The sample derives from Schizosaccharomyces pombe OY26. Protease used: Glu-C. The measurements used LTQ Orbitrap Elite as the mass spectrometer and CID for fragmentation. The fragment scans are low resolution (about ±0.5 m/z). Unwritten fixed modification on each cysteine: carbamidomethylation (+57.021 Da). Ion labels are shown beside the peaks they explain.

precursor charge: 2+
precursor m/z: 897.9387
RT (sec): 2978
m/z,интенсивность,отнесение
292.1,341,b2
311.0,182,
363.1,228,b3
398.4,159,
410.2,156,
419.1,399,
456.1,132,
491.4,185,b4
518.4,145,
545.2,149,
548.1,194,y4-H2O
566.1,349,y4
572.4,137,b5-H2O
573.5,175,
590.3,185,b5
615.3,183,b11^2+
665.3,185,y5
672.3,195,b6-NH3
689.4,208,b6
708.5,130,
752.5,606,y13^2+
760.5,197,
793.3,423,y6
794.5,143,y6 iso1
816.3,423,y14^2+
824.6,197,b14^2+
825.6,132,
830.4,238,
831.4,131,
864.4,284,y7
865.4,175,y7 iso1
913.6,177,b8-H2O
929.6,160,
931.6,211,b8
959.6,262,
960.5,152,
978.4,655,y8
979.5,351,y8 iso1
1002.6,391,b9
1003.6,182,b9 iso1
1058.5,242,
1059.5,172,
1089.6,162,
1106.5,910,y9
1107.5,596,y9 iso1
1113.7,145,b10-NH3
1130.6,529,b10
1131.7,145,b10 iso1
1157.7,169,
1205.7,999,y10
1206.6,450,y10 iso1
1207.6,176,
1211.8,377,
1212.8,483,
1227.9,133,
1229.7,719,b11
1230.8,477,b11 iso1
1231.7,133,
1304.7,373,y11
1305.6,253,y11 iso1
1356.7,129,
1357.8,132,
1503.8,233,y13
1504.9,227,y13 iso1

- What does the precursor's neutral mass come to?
  In daltons, 1793.863, from (m/z − 1.00728) × 2.

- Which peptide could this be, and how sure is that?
  YQAQVVKNAKVCEEE (99%)

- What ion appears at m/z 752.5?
  The annotation at m/z 752.5 is y13^2+, which stands for the last 13 residues (AQVVKNAKVCEEE), charge 2+.